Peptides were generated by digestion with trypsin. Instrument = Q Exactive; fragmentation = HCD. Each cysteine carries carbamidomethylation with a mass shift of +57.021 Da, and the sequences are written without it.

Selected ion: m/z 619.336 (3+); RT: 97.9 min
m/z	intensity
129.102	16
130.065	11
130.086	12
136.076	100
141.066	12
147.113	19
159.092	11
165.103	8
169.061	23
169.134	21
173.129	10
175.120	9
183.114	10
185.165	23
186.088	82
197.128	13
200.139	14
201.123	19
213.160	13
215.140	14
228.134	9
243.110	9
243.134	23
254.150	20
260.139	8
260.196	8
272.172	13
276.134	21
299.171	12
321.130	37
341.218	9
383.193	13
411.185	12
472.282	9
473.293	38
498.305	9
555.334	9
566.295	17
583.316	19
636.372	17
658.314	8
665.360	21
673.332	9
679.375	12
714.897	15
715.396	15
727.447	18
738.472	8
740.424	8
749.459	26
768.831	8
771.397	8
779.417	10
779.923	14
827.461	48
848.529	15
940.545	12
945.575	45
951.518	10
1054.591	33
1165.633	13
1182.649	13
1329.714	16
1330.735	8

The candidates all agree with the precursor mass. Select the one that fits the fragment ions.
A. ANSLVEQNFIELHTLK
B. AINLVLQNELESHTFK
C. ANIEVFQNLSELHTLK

C

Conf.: 0.99
Fragment matches: 147.11 [y1], 260.20 [y2], 498.31 [y4], 740.42 [y6], 827.46 [y7], 940.55 [y8], 1054.59 [y9], 1182.65 [y10], 1329.71 [y11], 665.36 [y11++], 714.90 [y12++], 779.42 [y13++], 186.09 [b2], 299.17 [b3], 129.10 [y1-H2O], 130.09 [y1-NH3], 583.32 [y10-NH3++], 169.06 [b2-NH3], 411.19 [b4-NH3], 715.40 [y12++ M+1], 779.92 [y13++ M+1]